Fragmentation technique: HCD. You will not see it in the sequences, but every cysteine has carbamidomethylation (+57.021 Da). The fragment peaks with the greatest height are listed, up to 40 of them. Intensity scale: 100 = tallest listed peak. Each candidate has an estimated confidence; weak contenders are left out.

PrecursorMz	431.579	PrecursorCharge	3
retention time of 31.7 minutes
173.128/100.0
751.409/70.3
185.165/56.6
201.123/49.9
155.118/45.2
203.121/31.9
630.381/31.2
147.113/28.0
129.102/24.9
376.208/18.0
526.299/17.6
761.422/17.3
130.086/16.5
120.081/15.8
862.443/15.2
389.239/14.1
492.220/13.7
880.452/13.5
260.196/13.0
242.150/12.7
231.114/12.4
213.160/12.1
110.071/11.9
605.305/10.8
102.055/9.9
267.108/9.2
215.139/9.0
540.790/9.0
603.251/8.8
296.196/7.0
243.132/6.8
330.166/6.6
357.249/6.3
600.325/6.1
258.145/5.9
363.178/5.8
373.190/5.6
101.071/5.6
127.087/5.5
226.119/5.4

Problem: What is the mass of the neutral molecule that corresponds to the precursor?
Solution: Take the m/z, subtract 1.00728, multiply what remains by 3, and you get 1291.715 Da.

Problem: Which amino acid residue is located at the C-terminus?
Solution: That is lysine (K).

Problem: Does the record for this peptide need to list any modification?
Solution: No reportable modification.

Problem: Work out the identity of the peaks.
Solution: 101.071: immonium Q, 102.055: immonium E, 110.071: immonium H, 129.102: y1-H2O, 130.086: y1-NH3, 147.113: y1, 185.165: a2, 213.160: b2, 260.196: y2, 330.166: int(SLE), 363.178: int(PQH), 376.208: y6++, 389.239: y3, 492.220: int(EPQH), 526.299: y4, 540.790: y9++, 605.305: int(PQHEL), 751.409: y6, 862.443: y7-H2O, 880.452: y7

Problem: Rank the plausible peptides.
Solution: VLSLEPQHELK [very strong, 99%]

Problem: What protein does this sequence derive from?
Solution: Vesicle-associated membrane protein-associated protein B/C (VAPB, O95292), residues 7 to 17.

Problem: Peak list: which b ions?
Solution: b2.